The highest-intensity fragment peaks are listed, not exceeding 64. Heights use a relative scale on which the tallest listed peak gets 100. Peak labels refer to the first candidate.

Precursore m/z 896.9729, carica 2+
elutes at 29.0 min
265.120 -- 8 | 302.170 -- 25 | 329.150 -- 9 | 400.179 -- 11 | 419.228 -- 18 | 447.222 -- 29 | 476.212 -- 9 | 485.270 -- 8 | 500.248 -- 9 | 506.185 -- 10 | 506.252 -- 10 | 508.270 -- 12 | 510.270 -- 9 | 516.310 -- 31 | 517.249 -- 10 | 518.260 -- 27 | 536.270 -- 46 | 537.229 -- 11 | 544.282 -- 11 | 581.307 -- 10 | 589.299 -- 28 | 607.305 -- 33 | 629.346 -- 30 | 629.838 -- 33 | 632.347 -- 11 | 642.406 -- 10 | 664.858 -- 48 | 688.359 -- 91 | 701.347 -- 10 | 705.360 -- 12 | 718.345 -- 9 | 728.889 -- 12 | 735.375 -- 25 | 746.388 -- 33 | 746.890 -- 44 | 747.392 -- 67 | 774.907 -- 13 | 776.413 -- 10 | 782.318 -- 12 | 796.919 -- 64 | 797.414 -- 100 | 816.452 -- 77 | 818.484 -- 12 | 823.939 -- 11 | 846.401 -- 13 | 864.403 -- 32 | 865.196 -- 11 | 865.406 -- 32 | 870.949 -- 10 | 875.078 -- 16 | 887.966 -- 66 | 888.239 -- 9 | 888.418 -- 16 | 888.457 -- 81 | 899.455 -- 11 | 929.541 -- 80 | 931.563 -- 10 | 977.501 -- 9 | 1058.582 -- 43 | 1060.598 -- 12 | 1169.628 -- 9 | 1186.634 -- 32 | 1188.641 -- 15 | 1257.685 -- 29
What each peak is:
688.359 → y6
888.457 → precursor-NH3++
929.541 → y8
816.452 → y7
747.392 → y13++ 2nd isotope
887.966 → precursor-H2O++
796.919 → y14++
664.858 → y12++
536.270 → b5
746.890 → y13++ isotope
1058.582 → y9
746.388 → y13++
607.305 → b6
865.406 → b8 isotope
864.403 → b8
1186.634 → y10
516.310 → y4
629.346 → y11++
1257.685 → y11
447.222 → b4-H2O
589.299 → b6-H2O
518.260 → b5-H2O
302.170 → b3
735.375 → b7
846.401 → b8-H2O
544.282 → b10-H2O++
400.179 → int(AAQE)
1169.628 → y10-NH3
977.501 → b9
718.345 → b7-NH3
265.120 → int(TY)
Leading candidate: SLTYAAQELKGDELVR
Conf.: 99%
Competing matches: nothing close
Molecular formula: C78H129N21O27
Theoretical neutral mass: 1791.9367 Da
Mass error: -3.0 ppm
Backbone bonds with an ion: 10 of 15
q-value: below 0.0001
Protein: TonB-dependent Receptor Plug Domain protein (BB050_03029, A0AAC9D1N5)
Precursor neutral mass: 1791.931 Da

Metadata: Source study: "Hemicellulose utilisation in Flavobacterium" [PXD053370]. Taxon: Flavobacterium sp. F52. Digestion of the proteins employed trypsin. Tandem mass spectra were obtained on Orbitrap Fusion.